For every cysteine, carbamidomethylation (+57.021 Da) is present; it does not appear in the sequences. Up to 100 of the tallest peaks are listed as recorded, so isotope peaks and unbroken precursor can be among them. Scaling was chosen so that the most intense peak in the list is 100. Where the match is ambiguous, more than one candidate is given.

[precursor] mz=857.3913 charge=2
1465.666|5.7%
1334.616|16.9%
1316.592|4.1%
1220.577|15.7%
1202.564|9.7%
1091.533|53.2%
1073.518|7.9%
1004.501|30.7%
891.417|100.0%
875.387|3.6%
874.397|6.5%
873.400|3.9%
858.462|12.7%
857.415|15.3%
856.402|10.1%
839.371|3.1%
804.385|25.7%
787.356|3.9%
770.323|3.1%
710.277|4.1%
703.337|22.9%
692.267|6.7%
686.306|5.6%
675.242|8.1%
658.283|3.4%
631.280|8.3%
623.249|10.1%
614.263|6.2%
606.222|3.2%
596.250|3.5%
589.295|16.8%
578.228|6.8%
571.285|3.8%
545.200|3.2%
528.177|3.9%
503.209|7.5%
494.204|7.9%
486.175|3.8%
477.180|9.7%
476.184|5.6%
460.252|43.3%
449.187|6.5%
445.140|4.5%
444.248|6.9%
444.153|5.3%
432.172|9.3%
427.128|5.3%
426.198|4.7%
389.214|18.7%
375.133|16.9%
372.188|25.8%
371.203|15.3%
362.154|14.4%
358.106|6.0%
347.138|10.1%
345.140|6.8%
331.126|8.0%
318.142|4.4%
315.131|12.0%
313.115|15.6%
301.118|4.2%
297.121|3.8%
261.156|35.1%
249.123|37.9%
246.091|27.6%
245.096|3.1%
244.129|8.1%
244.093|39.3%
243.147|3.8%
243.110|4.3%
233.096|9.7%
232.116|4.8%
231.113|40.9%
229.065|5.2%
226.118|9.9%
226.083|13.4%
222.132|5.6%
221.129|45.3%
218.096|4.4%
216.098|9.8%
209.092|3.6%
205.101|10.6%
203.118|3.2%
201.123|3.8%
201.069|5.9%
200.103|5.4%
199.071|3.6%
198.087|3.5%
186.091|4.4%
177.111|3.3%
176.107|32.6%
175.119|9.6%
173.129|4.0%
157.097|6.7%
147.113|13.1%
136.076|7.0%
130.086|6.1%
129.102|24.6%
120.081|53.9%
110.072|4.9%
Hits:
1) FTMNESISTNEAQNK: secure, 99%
Theoretical neutral mass: 1712.7676 Da | Organism: Spodoptera frugiperda | Residues the ladder does not order: F1-T2
Assignments: 120.081 (F immonium) | 129.102 (y1-H2O) | 130.086 (y1-NH3) | 147.113 (y1) | 173.129 (int. SI-CO) | 198.087 (int. TN-H2O) | 200.103 (int. AQ) | 201.123 (int. SI) | 205.101 (int. TM-CO) | 216.098 (int. TN) | 218.096 (int. MN-CO) | 221.129 (a2) | 222.132 (a2 M+1) | 226.083 (int. NE-H2O) | 231.113 (b2-H2O) | 232.116 (b2-H2O M+1) | 233.096 (int. TM) | 243.110 (int. QN) | 243.147 (y2-H2O) | 244.093 (int. NE) | 244.129 (y2-NH3) | 245.096 (int. NE M+1) | 246.091 (int. MN) | 249.123 (b2) | 261.156 (y2) | 297.121 (int. NEA-H2O) | 313.115 (int. NES-H2O) | 315.131 (int. NEA) | 331.126 (int. NES) | 345.140 (int. TNE) | 347.138 (int. TMN) | 362.154 (b3-H2O) | 371.203 (y3-H2O) | 372.188 (y3-NH3) | 375.133 (int. MNE) | 389.214 (y3) | 432.172 (int. STNE) | 460.252 (y4) | 476.184 (int. TMNE) | 477.180 (b4-NH3) | 494.204 (b4) | 571.285 (y5-H2O) | 589.295 (y5) | 606.222 (b5-NH3) | 623.249 (b5) | 686.306 (y6-NH3) | 692.267 (b6-H2O) | 703.337 (y6) | 710.277 (b6) | 787.356 (y7-NH3) | 804.385 (y7) | 873.400 (y8-H2O) | 874.397 (y8-NH3) | 891.417 (y8) | 1004.501 (y9) | 1073.518 (y10-H2O) | 1091.533 (y10) | 1202.564 (y11-H2O) | 1220.577 (y11) | 1334.616 (y12) | 1465.666 (y13)

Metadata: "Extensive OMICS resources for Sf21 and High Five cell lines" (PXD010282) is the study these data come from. Organisms in this study: Spodoptera frugiperda and Trichoplusia ni. Digestion of the proteins employed trypsin. Charge deconvolution was applied to those fragments whose charge was readable.